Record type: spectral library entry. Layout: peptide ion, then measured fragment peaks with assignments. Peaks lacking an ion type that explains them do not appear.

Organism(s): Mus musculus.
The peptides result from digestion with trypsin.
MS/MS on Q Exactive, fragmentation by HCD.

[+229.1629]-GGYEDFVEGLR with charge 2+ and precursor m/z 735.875
102.056, 4 imm. E | 112.087, 11 imm. R-NH3
120.081, 31 imm. F | 136.076, 6 imm. Y
143.118, 14 int. GL-CO | 157.109, 5 y1-H2O
158.093, 31 y1-NH3 | 169.061, 2 int. EG-H2O
171.113, 6 int. GL | 175.119, 70 y1
187.072, 4 int. EG | 219.149, 6 int. FV-CO
221.092, 2 int. GY | 229.118, 5 int. VE
230.170, 58 intact tag | 235.108, 2 int. DF-CO
247.144, 3 int. FV | 259.197, 6 a1
263.103, 3 int. DF | 271.176, 7 y2-NH3
282.144, 2 int. EGL-H2O | 286.140, 4 int. VEG
287.192, 11 b1 | 288.204, 4 y2
300.156, 2 int. EGL | 316.218, 5 a2
328.198, 14 y3-NH3 | 344.213, 15 b2
345.224, 65 y3 | 408.141, 2 int. YED
433.209, 2 int. FVEG | 457.240, 7 y4-NH3
474.267, 6 y4 | 479.282, 14 a3
507.276, 17 b3 | 573.336, 6 y5
608.323, 9 a4 | 636.319, 21 b4
703.380, 2 y6-NH3 | 720.404, 61 y6
726.868, 3 parent-H2O^2 | 727.372, 4 parent-H2O^2+i
751.346, 100 b5 | 818.407, 2 y7-NH3
835.433, 10 y7 | 870.419, 9 a6
898.415, 52 b6 | 964.476, 2 y8
965.476, 3 y8+i | 969.490, 6 a7
997.484, 14 b7 | 1098.530, 2 a8
1126.527, 11 b8 | 1183.548, 9 b9
1184.555, 9 y10
Conf.: 99%